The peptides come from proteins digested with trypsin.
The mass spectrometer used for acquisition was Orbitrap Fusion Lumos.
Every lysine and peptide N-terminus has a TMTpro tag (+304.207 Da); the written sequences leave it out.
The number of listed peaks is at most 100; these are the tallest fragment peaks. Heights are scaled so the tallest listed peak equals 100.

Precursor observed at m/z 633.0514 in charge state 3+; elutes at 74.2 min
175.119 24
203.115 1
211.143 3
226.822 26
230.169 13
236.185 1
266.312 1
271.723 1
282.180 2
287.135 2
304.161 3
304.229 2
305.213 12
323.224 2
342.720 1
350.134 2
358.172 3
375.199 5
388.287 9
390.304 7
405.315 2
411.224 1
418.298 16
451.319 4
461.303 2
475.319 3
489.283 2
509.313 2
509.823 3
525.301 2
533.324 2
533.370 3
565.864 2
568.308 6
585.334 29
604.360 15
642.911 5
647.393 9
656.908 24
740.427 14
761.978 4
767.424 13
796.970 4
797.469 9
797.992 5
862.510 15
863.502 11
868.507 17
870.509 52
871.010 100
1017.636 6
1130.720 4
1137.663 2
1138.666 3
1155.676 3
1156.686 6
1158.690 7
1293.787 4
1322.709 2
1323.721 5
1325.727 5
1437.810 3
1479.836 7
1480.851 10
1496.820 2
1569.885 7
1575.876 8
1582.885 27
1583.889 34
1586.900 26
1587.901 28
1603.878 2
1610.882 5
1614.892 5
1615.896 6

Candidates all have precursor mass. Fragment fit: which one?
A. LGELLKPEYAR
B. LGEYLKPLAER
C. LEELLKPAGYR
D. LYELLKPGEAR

Candidate B: LGEYLKPLAER. Series b and y, matched ions: 8 for A, 17 for B, 4 for C and 6 for D.

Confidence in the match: confident, 99%
Explained peaks: 175.119 (y1); 282.180 (PLA internal); 287.135 (y2-17); 304.161 (y2); 305.213 (tag ion); 350.134 (GEY internal); 358.172 (y3-17); 375.199 (y3); 390.304 (a1); 411.224 (PLAE internal); 418.298 (b1); 475.319 (b2); 565.864 (y7^2+); 568.308 (y5-17); 585.334 (y5); 604.360 (b3); 647.393 (y8^2+); 656.908 (b6^2+); 740.427 (y10^2+); 761.978 (b8^2+); 767.424 (b4); 1017.636 (y6); 1130.720 (y7); 1293.787 (y8); 1479.836 (y10); 1480.851 (y10 iso1)